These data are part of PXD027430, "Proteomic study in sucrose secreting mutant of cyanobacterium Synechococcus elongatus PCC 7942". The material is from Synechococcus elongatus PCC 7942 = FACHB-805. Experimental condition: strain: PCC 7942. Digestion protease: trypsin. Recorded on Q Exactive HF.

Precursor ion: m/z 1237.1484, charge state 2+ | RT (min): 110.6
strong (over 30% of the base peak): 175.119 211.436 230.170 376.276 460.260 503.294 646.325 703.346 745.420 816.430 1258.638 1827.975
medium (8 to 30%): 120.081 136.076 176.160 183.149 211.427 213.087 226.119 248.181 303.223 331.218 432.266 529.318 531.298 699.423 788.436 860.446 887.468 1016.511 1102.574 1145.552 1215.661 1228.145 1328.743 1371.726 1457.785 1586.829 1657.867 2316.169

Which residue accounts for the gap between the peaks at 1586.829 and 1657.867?
A gap of 71.038 fits alanine (A), residue mass 71.037.

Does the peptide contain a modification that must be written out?
Yes, it bears a TMT 6/10/11-plex tag on the N-terminus.

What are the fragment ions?
175.119 y1 | 503.294 y4 | 745.420 y6 | 860.446 y7 | 1102.574 y9 | 1215.661 y10 | 1328.743 y11 | 1457.785 y12 | 1586.829 y13 | 1657.867 y14 | 1827.975 y16 | 331.218 b1 | 460.260 b2 | 531.298 b3 | 646.325 b4 | 703.346 b5 | 816.430 b6 | 887.468 b7 | 1016.511 b8 | 1145.552 b9 | 1258.638 b10 | 1371.726 b11 | 303.223 a1 | 432.266 a2 | 788.436 a6 | 1228.145 parent-H2O++ | 230.170 intact tag

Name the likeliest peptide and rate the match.
#1 (tmt)-TEADGIAEELIIEDLESLQR [99%]

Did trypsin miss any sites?
No missed cleavages.

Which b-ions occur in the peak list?
b1, b2, b3, b4, b5, b6, b7, b8, b9, b10 and b11.